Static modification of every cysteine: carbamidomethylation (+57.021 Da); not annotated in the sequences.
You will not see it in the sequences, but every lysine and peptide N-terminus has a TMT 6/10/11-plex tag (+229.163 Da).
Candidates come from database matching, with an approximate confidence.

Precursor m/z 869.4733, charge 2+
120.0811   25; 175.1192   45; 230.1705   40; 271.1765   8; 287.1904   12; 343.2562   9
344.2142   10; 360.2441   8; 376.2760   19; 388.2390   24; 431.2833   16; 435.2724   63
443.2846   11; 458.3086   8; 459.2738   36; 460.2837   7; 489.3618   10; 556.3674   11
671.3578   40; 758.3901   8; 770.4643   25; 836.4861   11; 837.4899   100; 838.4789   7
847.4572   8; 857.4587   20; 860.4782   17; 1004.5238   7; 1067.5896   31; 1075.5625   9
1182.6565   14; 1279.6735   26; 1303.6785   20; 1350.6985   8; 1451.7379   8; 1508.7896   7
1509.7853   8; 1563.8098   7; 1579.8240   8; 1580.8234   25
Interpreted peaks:
175.1192,y(1) +R
435.2724,y(3) +FL
1067.5896,y(9)
1279.6735,y(11) +PD
1350.6985,y(12) +A
1451.7379,y(13) +T
287.1904,b(1) +G
388.2390,b(2) +T
459.2738,b(3) +A
671.3578,b(5) +PD
758.3901,b(6) +S
857.4587,b(7) +V
1004.5238,b(8) +F
1075.5625,b(9) +A
1303.6785,b(11) +LD
1563.8098,b(13) +FL
271.1765,y(2)-NH3
360.2441,a(2)
431.2833,a(3)
860.4782,parent-H2O^2+
120.0811,imm. F
230.1705,intact tag
Likeliest peptide: GTAPDSVFALDFLR
P(correct): 99%
Runners-up: none close
Elemental formula: C77[13C]4H125N18[15N]O23 | Cleavages seen: 10 of 13 | Neutral mass: 1736.932 Da | Stretches of unproven order: P4-D5, L10-D11, F12-L13

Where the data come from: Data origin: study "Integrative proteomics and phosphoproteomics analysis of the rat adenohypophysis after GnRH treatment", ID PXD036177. Sample: Rattus norvegicus. Recorded for this sample: material: adenohypophysis; multiplexed conditions: negative control and GnRH (gonadorelin) treated. Digestion was done with trypsin. Tandem mass spectra were obtained on Q Exactive HF by means of HCD fragmentation.